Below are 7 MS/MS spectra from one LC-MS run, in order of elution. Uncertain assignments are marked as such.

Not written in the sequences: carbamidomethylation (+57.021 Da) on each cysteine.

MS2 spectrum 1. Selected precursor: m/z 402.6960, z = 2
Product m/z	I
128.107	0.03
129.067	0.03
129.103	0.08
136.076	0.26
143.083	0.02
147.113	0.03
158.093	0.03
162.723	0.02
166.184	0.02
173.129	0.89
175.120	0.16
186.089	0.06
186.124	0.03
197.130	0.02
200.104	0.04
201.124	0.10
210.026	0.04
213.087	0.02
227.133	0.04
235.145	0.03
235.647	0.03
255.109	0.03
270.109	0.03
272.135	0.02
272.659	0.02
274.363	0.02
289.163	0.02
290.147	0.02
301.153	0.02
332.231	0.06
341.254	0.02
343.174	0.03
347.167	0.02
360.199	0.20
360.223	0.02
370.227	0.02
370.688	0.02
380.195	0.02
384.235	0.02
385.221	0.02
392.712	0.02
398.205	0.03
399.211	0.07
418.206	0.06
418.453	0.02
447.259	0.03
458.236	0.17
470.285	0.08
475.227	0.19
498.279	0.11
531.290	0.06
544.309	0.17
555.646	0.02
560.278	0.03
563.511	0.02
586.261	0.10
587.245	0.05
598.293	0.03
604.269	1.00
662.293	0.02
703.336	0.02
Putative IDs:
* SIEDANR (strong, 85%)
Error: +0.1 ppm; Explained intensity: 58%
Peak annotations:
y1	175.120
y2	289.163
y3	360.199
y4	475.227
y5	604.269
b2	201.124
y1-NH3	158.093
y2-NH3	272.135
y3-NH3	343.174
y5-H2O	586.261
y5-NH3	587.245
a2	173.129
int(AN)	186.089

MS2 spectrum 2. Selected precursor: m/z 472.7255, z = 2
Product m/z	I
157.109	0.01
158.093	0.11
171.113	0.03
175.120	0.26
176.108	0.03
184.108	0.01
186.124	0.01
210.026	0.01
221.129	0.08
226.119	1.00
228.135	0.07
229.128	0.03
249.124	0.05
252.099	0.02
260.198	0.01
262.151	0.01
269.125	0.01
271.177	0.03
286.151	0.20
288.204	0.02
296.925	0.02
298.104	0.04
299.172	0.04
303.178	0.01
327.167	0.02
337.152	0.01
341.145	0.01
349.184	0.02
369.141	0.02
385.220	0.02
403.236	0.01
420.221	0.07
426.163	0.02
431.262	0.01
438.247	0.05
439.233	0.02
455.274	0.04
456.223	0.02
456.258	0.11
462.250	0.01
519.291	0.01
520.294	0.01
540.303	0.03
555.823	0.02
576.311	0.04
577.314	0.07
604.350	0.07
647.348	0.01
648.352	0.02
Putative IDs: unidentified

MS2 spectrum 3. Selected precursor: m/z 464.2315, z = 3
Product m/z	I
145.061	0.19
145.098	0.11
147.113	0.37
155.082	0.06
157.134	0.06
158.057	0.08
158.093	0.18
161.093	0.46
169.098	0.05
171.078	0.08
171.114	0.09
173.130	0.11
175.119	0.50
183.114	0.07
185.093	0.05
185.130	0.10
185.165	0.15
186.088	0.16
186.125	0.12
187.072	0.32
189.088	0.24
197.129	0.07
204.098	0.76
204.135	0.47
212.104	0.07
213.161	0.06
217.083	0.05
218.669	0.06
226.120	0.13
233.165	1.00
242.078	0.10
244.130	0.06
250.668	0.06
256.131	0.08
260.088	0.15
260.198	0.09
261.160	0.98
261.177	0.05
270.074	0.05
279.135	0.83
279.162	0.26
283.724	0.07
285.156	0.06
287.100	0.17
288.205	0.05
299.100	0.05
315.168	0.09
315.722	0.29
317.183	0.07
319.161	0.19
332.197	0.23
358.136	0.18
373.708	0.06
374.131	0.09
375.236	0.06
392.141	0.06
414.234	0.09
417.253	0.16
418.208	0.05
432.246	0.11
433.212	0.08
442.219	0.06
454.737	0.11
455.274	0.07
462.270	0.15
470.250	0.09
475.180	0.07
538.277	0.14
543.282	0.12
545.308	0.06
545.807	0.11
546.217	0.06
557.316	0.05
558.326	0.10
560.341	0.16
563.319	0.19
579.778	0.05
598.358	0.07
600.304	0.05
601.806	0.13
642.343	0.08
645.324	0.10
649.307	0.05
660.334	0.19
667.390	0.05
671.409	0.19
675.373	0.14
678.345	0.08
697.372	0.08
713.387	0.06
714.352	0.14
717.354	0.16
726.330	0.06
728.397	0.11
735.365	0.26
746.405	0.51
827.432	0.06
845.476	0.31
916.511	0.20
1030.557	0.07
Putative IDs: unknown

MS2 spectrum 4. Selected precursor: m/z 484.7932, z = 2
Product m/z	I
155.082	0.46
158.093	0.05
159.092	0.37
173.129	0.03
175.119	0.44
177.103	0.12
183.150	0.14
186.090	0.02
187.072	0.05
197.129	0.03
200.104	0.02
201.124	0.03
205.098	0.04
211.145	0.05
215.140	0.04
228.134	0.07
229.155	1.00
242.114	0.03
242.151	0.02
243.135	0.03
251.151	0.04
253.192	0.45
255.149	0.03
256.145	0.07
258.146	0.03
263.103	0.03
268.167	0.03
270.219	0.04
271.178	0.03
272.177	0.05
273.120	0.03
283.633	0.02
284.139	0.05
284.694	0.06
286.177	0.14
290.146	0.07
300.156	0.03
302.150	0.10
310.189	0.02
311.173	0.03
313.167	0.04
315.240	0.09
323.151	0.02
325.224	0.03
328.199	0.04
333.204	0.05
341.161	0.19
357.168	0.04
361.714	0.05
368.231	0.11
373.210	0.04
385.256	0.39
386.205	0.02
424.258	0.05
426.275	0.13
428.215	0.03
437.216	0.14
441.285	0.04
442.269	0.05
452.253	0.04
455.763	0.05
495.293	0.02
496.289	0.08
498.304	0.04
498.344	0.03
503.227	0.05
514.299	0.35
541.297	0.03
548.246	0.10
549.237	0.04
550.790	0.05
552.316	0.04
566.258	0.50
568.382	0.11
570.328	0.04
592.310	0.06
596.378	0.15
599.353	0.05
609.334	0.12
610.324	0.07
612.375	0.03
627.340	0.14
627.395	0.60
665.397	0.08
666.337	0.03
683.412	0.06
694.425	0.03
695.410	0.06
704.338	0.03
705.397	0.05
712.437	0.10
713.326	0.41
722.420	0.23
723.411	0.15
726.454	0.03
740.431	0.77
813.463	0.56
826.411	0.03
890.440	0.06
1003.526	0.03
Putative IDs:
* ELVELPLR (moderate, 65%)
Peak annotations:
y1	175.119
y3	385.256
y4	498.344
y6	726.454
b2	243.135
y1-NH3	158.093
y2-NH3	271.178
y3-NH3	368.231
a2	215.140
Another precursor seems to contribute: KAQLGEIFEFDR/3 at m/z 484.92, with y2 290.146, b3 328.199, y3 437.216, b4 441.285, b5 498.304, y4 566.258, y5 713.326, b7 740.431, y6 826.411

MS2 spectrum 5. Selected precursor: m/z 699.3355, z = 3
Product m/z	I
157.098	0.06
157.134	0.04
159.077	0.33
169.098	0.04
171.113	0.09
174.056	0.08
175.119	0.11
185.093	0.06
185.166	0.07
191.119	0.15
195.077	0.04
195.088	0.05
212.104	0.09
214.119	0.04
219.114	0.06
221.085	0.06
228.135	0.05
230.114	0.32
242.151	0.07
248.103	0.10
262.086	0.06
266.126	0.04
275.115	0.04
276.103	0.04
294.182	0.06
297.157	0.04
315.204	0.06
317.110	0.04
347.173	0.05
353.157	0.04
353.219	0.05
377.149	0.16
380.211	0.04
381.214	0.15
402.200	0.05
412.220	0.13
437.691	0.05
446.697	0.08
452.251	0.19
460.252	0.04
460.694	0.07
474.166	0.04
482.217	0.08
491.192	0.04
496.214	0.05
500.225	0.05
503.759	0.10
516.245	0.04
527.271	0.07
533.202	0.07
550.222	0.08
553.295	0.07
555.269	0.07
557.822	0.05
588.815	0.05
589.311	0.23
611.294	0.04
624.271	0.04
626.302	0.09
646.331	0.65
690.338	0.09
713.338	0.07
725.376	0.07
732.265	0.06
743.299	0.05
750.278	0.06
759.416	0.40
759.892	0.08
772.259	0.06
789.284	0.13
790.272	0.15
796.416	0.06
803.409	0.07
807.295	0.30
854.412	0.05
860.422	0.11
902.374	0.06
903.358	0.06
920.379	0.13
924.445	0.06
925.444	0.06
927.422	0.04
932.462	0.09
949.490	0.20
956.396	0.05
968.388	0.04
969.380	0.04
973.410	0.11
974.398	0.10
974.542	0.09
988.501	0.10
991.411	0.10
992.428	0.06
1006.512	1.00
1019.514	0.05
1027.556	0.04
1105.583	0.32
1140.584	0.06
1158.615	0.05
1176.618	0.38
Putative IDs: no peptide assigned
Seems to contain ions of: TGAM[+15.9949]NSGDGIAVGWLGHASFK/3 at m/z 698.00, with b2 159.077, b3 230.114, y2 294.182, b4 377.149, y3 381.214, y4 452.251, b5 491.192, y5 589.311, y6 646.331, y7 759.416, b9 807.295, b10 920.379, b11 991.411

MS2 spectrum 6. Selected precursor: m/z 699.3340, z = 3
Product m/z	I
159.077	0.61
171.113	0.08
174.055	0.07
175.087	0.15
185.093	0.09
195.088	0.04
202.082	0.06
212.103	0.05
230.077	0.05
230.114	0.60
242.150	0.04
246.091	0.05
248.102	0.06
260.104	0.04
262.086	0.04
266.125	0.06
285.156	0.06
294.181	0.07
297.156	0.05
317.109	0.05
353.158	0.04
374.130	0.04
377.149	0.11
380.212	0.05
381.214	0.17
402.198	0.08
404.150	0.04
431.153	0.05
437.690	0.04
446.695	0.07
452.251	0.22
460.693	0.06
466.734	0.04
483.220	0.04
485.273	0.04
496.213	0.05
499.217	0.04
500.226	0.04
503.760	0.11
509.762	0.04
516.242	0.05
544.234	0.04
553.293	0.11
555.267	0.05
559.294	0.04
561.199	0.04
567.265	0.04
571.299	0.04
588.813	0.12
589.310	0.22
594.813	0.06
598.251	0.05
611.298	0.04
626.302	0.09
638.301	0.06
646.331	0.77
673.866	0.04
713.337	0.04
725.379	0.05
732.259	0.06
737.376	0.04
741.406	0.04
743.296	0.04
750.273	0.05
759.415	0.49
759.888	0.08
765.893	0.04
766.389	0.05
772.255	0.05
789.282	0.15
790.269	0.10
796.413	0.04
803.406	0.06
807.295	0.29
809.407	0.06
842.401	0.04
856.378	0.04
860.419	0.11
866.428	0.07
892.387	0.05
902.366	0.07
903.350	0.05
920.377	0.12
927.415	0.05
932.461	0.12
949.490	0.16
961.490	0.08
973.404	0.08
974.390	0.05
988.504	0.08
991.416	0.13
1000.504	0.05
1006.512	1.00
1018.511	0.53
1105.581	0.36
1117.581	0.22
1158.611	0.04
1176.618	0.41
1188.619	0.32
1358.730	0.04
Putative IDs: unknown
Seems to contain ions of: TGAM[+15.9949]NSGDGIAVGWLGHASFK/3 at m/z 698.00, with b2 159.077, b3 230.114, y2 294.181, b4 377.149, y3 381.214, y4 452.251, y5 589.310, y6 646.331, b8 750.273, y7 759.415, b9 807.295, b10 920.377, b11 991.416

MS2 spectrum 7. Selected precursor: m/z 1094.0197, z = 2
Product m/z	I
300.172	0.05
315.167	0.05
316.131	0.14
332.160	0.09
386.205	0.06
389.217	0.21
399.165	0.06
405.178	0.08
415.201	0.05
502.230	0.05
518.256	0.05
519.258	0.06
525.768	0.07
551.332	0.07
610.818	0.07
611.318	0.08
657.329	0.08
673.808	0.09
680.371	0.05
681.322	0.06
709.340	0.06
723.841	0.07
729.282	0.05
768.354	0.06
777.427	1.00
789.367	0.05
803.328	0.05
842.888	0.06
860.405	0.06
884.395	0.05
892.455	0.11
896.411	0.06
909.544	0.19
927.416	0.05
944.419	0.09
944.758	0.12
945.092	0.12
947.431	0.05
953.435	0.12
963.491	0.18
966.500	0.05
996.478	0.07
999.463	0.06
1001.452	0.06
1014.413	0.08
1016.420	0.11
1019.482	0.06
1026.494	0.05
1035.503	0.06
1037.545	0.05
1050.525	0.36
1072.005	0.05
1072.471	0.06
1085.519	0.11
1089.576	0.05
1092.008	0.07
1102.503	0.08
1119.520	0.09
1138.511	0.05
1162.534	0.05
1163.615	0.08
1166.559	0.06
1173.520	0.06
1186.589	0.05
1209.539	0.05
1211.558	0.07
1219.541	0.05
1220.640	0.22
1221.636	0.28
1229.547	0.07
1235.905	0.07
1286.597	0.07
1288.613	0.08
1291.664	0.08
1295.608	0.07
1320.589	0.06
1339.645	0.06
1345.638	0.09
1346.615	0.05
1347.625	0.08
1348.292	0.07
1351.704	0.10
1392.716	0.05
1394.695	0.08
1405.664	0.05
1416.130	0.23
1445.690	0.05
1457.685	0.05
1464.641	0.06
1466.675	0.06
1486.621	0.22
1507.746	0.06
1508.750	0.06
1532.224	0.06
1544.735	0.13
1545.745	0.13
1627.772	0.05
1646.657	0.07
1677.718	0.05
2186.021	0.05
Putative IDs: no reliable match

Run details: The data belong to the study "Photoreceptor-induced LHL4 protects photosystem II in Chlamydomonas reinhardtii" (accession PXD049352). Sample: Chlamydomonas reinhardtii. Enzyme: trypsin. Acquisition was done on Orbitrap Exploris 480.